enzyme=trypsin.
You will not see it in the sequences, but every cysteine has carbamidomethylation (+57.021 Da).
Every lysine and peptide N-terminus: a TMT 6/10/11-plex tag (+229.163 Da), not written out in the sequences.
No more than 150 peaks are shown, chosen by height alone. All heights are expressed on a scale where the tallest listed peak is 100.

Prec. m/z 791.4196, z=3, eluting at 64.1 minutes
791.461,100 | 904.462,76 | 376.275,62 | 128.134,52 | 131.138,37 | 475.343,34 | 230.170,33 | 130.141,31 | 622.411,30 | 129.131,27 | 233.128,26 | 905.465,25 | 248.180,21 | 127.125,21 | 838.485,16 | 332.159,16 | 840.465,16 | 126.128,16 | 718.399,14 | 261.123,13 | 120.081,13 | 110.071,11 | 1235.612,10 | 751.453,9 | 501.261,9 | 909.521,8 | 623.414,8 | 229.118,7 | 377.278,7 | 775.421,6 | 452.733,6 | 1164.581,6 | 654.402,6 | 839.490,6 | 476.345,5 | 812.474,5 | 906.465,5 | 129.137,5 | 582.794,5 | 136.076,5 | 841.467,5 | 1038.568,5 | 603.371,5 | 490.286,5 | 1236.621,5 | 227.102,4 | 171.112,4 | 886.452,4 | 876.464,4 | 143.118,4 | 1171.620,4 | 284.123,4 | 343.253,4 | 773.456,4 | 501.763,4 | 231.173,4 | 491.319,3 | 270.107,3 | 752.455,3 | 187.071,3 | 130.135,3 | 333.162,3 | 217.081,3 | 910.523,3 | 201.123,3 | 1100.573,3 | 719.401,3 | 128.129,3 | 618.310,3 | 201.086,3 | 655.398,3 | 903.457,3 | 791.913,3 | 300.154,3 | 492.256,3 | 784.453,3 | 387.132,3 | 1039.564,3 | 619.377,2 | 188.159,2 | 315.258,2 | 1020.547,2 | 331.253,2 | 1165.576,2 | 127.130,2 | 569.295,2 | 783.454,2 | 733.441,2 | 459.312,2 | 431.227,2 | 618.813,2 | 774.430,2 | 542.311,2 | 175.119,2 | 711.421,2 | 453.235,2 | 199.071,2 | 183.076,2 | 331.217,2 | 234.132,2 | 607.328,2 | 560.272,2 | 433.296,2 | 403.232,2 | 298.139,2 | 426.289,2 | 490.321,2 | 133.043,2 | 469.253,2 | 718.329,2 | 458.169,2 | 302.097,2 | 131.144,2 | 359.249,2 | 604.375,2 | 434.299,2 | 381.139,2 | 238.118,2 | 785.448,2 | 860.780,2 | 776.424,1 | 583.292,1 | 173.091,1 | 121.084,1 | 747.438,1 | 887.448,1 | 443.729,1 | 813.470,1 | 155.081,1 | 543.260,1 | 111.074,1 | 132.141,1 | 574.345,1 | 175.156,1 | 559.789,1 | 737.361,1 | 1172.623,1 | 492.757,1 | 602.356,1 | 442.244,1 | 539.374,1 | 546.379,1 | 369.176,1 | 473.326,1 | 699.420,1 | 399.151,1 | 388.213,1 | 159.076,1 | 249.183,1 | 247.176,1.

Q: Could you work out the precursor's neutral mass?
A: 2371.237 Da, the result of (m/z minus 1.00728) times 3.

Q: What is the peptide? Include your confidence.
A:
1. IM(ox)LDGEPYAVEASEFVK (confidence 0.99)

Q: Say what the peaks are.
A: 120.081 is imm(F); 121.084 is imm(F) iso1; 126.128 is tag reporter; 127.125 is tag reporter; 127.130 is tag reporter; 128.129 is tag reporter; 128.134 is tag reporter; 129.131 is tag reporter; 129.137 is tag reporter; 130.135 is tag reporter; 130.141 is tag reporter; 131.138 is tag reporter; 131.144 is tag reporter; 132.141 is tag reporter iso1; 136.076 is imm(Y); 143.118 is internal AV-CO; 159.076 is internal AS; 171.112 is internal AV; 173.091 is internal EA-CO; 183.076 is internal EA-H2O; 187.071 is internal GE; 199.071 is internal SE-H2O; 201.086 is internal EA; 201.123 is internal LD-CO; 217.081 is internal SE; 227.102 is internal EP; 229.118 is internal LD; 230.170 is tag ion; 231.173 is tag ion iso1; 233.128 is internal PY-CO; 234.132 is internal PY-CO iso1; 261.123 is internal PY; 284.123 is internal GEP; 300.154 is internal AVE; 302.097 is internal DGE; 315.258 is a(1); 332.159 is internal PYA; 333.162 is internal PYA iso1; 343.253 is b(1); 359.249 is y(1)-NH3; 376.275 is y(1); 377.278 is y(1) iso1; 399.151 is internal DGEP; 426.289 is b(2)-CH4SO; 431.227 is internal PYAV; 475.343 is y(2); 476.345 is y(2) iso1; 490.286 is b(2); 539.374 is b(3)-CH4SO; 560.272 is internal PYAVE; 603.371 is b(3); 604.375 is b(3) iso1; 622.411 is y(3); 623.414 is y(3) iso1; 654.402 is b(4)-CH4SO; 711.421 is b(5)-CH4SO; 718.399 is b(4); 719.401 is b(4) iso1; 733.441 is y(4)-H2O; 751.453 is y(4); 752.455 is y(4) iso1; 775.421 is b(5); 776.424 is b(5) iso1; 838.485 is y(5); 839.490 is y(5) iso1; 840.465 is b(6)-CH4SO; 841.467 is b(6)-CH4SO iso1; 876.464 is a(6); 886.452 is b(6)-H2O; 887.448 is b(6)-H2O iso1; 904.462 is b(6); 905.465 is b(6) iso1; 906.465 is b(6) iso2; 909.521 is y(6); 910.523 is y(6) iso1; 1020.547 is y(7)-H2O; 1038.568 is y(7); 1039.564 is y(7) iso1; 1100.573 is b(8)-CH4SO; 1164.581 is b(8); 1165.576 is b(8) iso1; 1171.620 is b(9)-CH4SO; 1172.623 is b(9)-CH4SO iso1; 1235.612 is b(9); 1236.621 is b(9) iso1